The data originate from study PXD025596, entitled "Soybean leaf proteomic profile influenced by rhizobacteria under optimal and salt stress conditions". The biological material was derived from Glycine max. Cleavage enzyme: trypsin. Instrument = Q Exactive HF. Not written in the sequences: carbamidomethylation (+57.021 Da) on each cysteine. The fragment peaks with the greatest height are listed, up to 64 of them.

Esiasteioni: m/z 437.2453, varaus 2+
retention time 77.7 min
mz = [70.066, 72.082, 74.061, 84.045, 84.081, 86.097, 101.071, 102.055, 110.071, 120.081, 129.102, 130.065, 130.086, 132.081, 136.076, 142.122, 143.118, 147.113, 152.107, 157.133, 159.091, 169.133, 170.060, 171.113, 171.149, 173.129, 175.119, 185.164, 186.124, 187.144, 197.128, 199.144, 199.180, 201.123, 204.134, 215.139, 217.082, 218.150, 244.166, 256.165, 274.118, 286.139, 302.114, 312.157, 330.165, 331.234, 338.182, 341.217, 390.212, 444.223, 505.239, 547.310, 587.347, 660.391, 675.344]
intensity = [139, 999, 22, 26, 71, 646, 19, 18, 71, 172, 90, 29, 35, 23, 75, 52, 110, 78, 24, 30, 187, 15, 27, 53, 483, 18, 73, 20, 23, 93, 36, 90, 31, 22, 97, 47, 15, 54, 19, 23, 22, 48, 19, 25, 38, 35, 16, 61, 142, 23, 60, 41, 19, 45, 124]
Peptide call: VVGIDWGK
ID confidence: high, 99%
Mods: none; Chemical formula: C41H64N10O11; Error: +0.5 ppm; Matched intensity: 70%; From protein: S1 motif domain-containing protein (LOC100798303, A0A0R0F511); Position in protein: 241-248; Protein's organism: Glycine max; Observed mass: 872.476 Da; Order taken from the database: none
Peak assignments: [(72.082, "immonium V"), (86.097, "immonium L/I"), (171.149, "a2"), (159.091, "immonium W"), (390.212, "y3"), (675.344, "y6"), (143.118, "internal GI-CO"), (204.134, "y2"), (129.102, "y1-H2O"), (199.144, "b2"), (147.113, "y1"), (84.081, "immonium K-NH3"), (505.239, "y4"), (171.113, "internal GI"), (286.139, "internal GID"), (130.086, "y1-NH3"), (186.124, "y2-H2O"), (256.165, "b3"), (274.118, "internal DW-CO"), (302.114, "internal DW")]